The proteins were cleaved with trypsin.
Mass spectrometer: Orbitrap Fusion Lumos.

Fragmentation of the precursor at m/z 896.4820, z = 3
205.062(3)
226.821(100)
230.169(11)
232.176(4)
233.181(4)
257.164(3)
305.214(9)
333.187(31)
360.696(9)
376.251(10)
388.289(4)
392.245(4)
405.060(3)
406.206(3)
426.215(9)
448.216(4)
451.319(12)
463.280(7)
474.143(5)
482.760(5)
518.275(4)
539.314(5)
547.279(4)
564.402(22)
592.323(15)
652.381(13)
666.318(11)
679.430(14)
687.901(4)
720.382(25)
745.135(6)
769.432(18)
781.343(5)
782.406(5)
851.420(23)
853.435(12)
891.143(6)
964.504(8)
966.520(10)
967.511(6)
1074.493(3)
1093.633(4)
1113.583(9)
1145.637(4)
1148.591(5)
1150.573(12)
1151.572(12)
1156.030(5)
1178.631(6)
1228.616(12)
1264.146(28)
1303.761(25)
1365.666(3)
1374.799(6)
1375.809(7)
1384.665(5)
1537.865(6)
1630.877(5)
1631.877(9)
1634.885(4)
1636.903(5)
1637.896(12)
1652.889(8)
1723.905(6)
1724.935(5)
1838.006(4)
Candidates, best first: {"[TMTpro]-SAEQMLADYAPLNK[TMTpro]VDSAR": "confident, 99%"}
Elemental formula: C104[13C]14H193N27[15N]4O37S
Theoretical neutral mass: 2686.4245 Da
Precursor error: -0.1 ppm
Share of listed intensity explained: 40%
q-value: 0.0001
Identified fragments: 305.214 [whole tag] | 333.187 [y3] | 392.245 [b1] | 448.216 [y4] | 463.280 [b2] | 547.279 [y5] | 592.323 [b3] | 652.381 [y9++] | 687.901 [y10++] | 720.382 [b4] | 769.432 [y11++] | 851.420 [b5] | 964.504 [b6] | 1093.633 [y7] | 1148.591 [y18++] | 1150.573 [b8] | 1151.572 [b8 isotope] | 1303.761 [y9] | 1374.799 [y10] | 1375.809 [y10 isotope] | 1384.665 [b10] | 1537.865 [y11] | 1634.885 [y12-H2O] | 1652.889 [y12] | 1723.905 [y13]